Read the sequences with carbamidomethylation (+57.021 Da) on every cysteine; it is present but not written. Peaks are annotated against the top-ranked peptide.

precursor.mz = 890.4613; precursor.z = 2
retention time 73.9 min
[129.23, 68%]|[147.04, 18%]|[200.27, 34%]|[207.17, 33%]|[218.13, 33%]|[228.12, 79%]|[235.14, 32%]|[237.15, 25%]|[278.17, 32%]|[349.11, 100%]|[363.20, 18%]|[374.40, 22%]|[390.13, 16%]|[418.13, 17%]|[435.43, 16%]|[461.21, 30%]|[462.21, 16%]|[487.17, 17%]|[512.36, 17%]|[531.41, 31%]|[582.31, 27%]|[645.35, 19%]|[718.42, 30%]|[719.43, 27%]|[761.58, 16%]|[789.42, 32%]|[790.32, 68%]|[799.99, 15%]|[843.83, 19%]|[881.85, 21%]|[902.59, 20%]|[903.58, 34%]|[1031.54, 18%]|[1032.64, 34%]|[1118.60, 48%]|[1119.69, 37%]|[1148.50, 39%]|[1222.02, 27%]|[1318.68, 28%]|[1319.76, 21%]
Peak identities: 147.04 [y1 +K] | 218.13 [y2 +A] | 374.40 [y4 +GV] | 461.21 [y5 +S] | 718.42 [y7 +EQ] | 789.42 [y8 +A] | 902.59 [y9 +L] | 1031.54 [y10 +E] | 1118.60 [y11 +S] | 1318.68 [y13 +SL] | 235.14 [b2 +AY] | 349.11 [b3 +N] | 462.21 [b4 +L] | 645.35 [b6-NH3] | 207.17 [a2] | 1119.69 [y11 isotope]
Sequences that fit:
1. AYNLSLSELAEQSGVAK: 0.99
PTMs: none | Formula: C77H126N20O28 | Calculated monoisotopic mass: 1778.9050 Da | Matched intensity: 42% | From protein: Helix-turn-helix transcriptional regulator (BK022_13645, A0A1S1P4R0) | Residues: 37-53 | Residues whose order the peaks leave open: A1-Y2, S5-L6, E11-Q12, G14-V15

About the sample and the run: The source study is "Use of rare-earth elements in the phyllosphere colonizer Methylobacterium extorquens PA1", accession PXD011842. The analysed material came from Methylorubrum extorquens PA1. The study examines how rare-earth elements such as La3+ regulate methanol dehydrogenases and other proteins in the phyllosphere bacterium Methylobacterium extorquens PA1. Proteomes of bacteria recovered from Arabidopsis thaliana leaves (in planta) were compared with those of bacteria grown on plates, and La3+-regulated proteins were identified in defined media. Protease: trypsin. The instrument was Orbitrap Fusion, and the fragmentation method was HCD. Fragment m/z values are accurate only to about 0.5.